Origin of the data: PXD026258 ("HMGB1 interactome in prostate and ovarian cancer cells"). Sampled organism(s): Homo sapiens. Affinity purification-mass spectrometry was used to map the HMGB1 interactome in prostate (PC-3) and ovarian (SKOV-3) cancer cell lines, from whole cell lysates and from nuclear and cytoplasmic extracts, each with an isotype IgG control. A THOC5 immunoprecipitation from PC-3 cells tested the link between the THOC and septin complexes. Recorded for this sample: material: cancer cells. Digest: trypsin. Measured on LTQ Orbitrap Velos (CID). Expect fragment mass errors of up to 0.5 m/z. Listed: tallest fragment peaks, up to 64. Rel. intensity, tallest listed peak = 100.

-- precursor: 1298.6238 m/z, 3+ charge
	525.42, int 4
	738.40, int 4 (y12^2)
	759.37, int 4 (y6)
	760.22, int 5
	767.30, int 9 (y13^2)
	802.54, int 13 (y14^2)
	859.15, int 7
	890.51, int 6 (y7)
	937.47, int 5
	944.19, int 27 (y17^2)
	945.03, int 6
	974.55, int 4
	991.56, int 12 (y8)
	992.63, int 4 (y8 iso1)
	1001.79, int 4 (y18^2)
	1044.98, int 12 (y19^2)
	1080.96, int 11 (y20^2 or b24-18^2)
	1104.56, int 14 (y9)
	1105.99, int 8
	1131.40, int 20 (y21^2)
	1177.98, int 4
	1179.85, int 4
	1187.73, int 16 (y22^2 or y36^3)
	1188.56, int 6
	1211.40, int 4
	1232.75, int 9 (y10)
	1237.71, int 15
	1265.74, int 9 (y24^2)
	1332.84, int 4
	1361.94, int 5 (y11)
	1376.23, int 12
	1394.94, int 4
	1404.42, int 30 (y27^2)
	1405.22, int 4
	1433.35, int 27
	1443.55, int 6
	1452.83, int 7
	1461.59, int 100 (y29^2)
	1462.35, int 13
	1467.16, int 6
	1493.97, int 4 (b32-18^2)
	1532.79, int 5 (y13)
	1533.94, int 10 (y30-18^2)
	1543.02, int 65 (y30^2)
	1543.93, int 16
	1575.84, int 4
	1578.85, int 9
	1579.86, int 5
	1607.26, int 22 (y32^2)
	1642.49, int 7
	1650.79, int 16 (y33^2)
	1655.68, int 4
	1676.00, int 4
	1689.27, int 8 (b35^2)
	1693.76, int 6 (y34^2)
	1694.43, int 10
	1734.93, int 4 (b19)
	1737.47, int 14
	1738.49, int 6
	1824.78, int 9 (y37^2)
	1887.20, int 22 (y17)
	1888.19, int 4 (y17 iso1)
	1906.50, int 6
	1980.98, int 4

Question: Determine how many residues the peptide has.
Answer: The peptide has 39 residues.

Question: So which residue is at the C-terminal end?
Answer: Arginine, R.

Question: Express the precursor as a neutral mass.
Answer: Applying (m/z − 1.00728) × 3 yields 3892.850 Da.

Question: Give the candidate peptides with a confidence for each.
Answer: FVSSSSSGAYGGGYGGVLTASDGLLAGNEKLTMQNLNDR (confident)

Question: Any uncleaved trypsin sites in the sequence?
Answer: Total missed: 1 (after K30).

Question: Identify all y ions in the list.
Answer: y6, y7, y8, y9, y10, y11, y12, y13, y14, y17, y18, y19, y21, y24, y27, y29, y30, y32, y33, y34 and y37.